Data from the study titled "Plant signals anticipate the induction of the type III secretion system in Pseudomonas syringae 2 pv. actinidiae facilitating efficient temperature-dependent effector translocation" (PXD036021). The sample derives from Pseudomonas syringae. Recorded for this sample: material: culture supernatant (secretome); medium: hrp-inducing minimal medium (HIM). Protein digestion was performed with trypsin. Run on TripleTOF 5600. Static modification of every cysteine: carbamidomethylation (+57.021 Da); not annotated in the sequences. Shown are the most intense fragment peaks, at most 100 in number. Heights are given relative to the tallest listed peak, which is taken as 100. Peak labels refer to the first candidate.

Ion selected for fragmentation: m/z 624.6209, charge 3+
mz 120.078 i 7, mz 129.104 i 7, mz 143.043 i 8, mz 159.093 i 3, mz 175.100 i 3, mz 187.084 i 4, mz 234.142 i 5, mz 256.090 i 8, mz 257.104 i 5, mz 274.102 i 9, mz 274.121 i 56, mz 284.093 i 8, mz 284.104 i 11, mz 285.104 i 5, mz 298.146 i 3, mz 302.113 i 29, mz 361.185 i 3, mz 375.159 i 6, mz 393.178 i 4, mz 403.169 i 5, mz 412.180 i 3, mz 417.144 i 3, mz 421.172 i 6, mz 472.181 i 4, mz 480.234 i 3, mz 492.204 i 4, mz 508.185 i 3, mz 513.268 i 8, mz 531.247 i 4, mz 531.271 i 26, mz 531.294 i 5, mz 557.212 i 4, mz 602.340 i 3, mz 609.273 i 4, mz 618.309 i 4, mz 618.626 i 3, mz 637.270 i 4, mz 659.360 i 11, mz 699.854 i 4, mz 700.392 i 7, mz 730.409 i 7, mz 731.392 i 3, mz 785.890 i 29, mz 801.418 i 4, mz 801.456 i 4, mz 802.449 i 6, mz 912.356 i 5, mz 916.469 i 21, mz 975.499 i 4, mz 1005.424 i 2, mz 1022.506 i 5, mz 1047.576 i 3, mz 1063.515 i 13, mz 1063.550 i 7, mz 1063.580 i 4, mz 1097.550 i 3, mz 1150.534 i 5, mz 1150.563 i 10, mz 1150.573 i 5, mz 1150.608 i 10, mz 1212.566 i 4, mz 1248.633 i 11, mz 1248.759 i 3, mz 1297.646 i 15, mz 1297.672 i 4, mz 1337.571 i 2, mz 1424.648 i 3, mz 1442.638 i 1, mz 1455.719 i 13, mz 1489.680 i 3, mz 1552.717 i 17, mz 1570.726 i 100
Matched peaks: 234.14 y2, 531.27 y5, 659.36 y6, 730.41 y7, 801.46 y8, 916.47 y9, 1063.55 y10, 1150.57 y11, 1297.65 y12, 699.85 y13^2, 1455.72 y14, 1570.73 y15, 302.11 b2, 417.14 b3, 513.27 y5-H2O, 1552.72 y15-H2O, 284.10 b2-H2O, 274.12 a2, 618.63 prec-H2O^3, 256.09 DGT-H2O internal, 274.10 DGT internal, 393.18 GTFS internal, 421.17 DGTF internal, 120.08 immonium F, 159.09 immonium W
Likeliest peptide: DWDGTFSFDAAKPEASK (near certain)
PTMs: none
Molecular formula: C84H118N20O29
Calculated mass: 1870.8374 Da
Explained intensity: 61%
Protein: UPF0312 protein Psyr_0457 (Psyr_0457, Q4ZZ95)
Organism: Pseudomonas syringae
Neutral mass: 1870.841 Da